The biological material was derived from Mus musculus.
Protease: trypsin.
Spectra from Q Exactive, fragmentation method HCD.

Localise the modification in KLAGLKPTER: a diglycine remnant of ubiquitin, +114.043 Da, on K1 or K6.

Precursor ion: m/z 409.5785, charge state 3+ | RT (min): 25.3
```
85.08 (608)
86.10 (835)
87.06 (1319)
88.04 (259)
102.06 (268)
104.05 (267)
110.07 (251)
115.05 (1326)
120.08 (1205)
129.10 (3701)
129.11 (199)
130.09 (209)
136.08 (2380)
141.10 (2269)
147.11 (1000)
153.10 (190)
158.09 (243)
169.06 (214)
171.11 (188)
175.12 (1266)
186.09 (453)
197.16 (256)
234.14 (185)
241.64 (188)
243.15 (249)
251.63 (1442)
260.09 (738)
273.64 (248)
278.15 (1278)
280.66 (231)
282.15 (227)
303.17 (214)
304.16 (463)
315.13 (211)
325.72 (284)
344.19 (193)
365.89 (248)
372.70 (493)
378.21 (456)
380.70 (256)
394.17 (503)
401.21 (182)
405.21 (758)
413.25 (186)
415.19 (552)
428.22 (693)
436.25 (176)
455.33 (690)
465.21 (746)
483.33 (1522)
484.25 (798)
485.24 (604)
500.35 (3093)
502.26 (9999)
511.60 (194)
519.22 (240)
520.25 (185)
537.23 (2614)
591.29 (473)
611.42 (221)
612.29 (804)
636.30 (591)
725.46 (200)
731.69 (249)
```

K6, not K1, is consistent with y5 2+ at 372.70 and b5 at 483.33. The site is K6, that is, KLAGLK[GG]PTER.

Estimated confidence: 0.99
Fragment annotation:
175.12 → y1
304.16 → y2
405.21 → y3
502.26 → y4
251.63 → y4 2+
372.70 → y5 2+
483.33 → b5
725.46 → b6
158.09 → y1-NH3
484.25 → y4-H2O
485.24 → y4-NH3
455.33 → a5
413.25 → internal GLK[GG]
86.10 → imm(L/I)
102.06 → imm(E)